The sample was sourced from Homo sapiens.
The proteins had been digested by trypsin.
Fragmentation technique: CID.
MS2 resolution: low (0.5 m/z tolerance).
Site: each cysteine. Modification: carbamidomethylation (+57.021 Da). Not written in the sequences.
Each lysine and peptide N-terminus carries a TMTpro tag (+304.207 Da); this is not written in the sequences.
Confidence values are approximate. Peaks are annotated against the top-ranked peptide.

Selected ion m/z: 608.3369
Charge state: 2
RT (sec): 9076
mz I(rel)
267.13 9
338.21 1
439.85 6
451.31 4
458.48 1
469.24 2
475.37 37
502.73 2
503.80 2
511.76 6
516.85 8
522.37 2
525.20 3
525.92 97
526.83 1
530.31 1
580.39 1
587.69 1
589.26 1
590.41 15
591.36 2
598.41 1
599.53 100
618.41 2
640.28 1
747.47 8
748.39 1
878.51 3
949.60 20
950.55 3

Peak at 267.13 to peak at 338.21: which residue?
The distance between the peaks is 71.08, which fits the residue mass of alanine (A), 71.04.

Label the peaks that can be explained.
267.13 [y2+ +TF]; 338.21 [y3+ +A]; 618.41 [b3+ +SLL]; 747.47 [b4+ +E]; 878.51 [b5+ +M]; 949.60 [b6+ +A]; 451.31 [y4-H2O+]; 590.41 [a3+]; 599.53 [precursor-H2O++]; 748.39 [b4+ isotope]; 950.55 [b6+ isotope]

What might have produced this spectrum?
SLLEMATF, 99%

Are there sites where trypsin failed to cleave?
None.

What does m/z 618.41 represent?
The peak at m/z 618.41 belongs to b3+, i.e. the first 3 residues (SLL), charge 1+.